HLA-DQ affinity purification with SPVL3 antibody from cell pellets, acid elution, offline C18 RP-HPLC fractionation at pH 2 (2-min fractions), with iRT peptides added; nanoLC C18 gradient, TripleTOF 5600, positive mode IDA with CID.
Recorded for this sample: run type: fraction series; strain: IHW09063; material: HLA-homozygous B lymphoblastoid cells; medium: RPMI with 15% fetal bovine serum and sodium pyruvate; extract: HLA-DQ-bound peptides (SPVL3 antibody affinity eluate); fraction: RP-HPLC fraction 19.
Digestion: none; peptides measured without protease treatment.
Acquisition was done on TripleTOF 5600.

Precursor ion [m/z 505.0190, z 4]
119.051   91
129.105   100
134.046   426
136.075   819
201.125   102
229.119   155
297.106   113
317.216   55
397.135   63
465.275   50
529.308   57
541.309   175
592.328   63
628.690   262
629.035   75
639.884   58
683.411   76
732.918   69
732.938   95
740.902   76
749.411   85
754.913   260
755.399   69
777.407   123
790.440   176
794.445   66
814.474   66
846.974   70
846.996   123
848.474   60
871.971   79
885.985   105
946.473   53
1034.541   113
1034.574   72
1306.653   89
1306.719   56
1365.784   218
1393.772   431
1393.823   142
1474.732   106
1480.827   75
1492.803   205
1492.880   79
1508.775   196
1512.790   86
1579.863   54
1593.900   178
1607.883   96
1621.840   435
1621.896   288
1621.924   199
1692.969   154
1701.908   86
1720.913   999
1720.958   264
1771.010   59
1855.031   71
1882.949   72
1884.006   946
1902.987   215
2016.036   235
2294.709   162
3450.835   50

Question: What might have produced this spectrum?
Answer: IDSVKVWPRRPTGEVYD
Reliability: 0.99
Other candidates: none found

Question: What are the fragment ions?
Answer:
- y1, 134.046
- immonium Y, 136.075
- a2, 201.125
- b2, 229.119
- y2, 297.106
- b9^2+, 541.309
- b16^3+, 628.690
- b16^3+ isotope, 629.035
- y15-H2O^2+, 885.985
- y12, 1474.732
- b13, 1492.803
- a14, 1593.900
- b14, 1621.896
- a15, 1692.969
- y14, 1701.908
- b15, 1720.958
- b16, 1884.006

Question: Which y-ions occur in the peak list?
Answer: y1, y2, y12 and y14.

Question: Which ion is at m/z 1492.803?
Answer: m/z 1492.803 represents b13, namely the first 13 residues (IDSVKVWPRRPTG), charge 1+.

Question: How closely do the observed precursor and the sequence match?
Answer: m/z calculated: 505.0180. Resulting error: +2.0 ppm.